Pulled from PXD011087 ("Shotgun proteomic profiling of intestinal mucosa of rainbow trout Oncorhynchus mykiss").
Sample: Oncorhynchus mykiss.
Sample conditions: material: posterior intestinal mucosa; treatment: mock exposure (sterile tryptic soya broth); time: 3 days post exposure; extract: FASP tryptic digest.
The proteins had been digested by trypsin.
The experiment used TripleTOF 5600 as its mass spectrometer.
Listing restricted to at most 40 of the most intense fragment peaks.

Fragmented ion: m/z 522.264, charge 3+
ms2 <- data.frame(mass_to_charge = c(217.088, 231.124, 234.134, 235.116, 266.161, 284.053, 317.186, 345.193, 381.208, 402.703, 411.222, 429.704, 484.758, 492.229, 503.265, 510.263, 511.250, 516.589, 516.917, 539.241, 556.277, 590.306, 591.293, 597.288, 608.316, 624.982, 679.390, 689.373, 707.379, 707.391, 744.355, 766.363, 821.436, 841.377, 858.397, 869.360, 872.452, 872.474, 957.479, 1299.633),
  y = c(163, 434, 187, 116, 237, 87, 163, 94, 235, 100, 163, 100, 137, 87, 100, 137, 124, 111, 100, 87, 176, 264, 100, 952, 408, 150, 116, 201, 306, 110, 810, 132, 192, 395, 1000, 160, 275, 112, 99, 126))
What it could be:
1. KHPGTSVNFSEFSK (prob. 99%)
Matched intensity: 73% | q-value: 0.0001 | Observed mass: 1563.770 Da | Residues the ladder does not order: K1-H2, P3-S6, F12-K14
Marked peaks:
* 266.16 = b2
* 345.19 = b7-H2O++
* 381.21 = y3
* 402.70 = b8-NH3++
* 411.22 = b8++
* 429.70 = y7++
* 484.76 = b9++
* 503.27 = b5-H2O
* 510.26 = y4
* 516.59 = p-NH3+++
* 556.28 = int(PGTSVN)
* 590.31 = b6-H2O
* 591.29 = b6-NH3
* 597.29 = y5
* 608.32 = b6
* 679.39 = a7
* 689.37 = b7-H2O
* 707.38 = b7
* 744.36 = y6
* 821.44 = b8
* 841.38 = y7-NH3
* 858.40 = y7
* 957.48 = y8
* 1299.63 = y12